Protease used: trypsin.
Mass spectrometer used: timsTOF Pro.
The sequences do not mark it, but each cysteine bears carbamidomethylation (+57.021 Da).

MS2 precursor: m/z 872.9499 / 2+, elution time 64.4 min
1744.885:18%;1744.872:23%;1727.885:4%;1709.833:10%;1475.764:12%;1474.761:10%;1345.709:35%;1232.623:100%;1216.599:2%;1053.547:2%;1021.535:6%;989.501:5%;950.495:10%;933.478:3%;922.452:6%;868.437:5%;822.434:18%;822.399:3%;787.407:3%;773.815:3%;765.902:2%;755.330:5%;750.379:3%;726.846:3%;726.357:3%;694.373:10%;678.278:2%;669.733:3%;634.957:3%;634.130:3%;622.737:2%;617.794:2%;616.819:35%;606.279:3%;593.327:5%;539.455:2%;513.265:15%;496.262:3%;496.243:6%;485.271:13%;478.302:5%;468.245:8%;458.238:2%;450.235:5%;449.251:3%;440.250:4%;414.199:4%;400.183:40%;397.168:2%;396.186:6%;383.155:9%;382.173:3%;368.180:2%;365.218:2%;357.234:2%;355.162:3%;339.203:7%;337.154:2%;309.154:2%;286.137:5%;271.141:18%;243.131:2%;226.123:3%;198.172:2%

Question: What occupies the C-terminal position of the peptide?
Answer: That is lysine (K).

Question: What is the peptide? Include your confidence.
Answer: NGVELPNAQQTDLAFK
Confidence: secure, 99%
Lower-ranked matches: none in contention

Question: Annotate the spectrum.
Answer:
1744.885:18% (prec);1744.872:23% (unknown);1727.885:4% (unknown);1709.833:10% (unknown);1475.764:12% (y13 iso1);1474.761:10% (y13);1345.709:35% (y12);1232.623:100% (y11);1216.599:2% (unknown);1053.547:2% (unknown);1021.535:6% (y9);989.501:5% (unknown);950.495:10% (y8);933.478:3% (y8-NH3);922.452:6% (unknown);868.437:5% (unknown);822.434:18% (y7);822.399:3% (unknown);787.407:3% (y14++);773.815:3% (unknown);765.902:2% (unknown);755.330:5% (unknown);750.379:3% (unknown);726.846:3% (unknown);726.357:3% (unknown);694.373:10% (y6);678.278:2% (unknown);669.733:3% (unknown);634.957:3% (unknown);634.130:3% (unknown);622.737:2% (unknown);617.794:2% (unknown);616.819:35% (y11++);606.279:3% (unknown);593.327:5% (y5);539.455:2% (unknown);513.265:15% (b5);496.262:3% (unknown);496.243:6% (b5-NH3);485.271:13% (a5);478.302:5% (y4);468.245:8% (unknown);458.238:2% (unknown);450.235:5% (unknown);449.251:3% (unknown);440.250:4% (unknown);414.199:4% (unknown);400.183:40% (b4);397.168:2% (unknown);396.186:6% (unknown);383.155:9% (b4-NH3);382.173:3% (b4-H2O);368.180:2% (unknown);365.218:2% (y3);357.234:2% (unknown);355.162:3% (unknown);339.203:7% (unknown);337.154:2% (unknown);309.154:2% (unknown);286.137:5% (int GVE);271.141:18% (b3);243.131:2% (unknown);226.123:3% (unknown);198.172:2% (unknown)

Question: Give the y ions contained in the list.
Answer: y3, y4, y5, y6, y7, y8, y9, y11, y12, y13 and y14.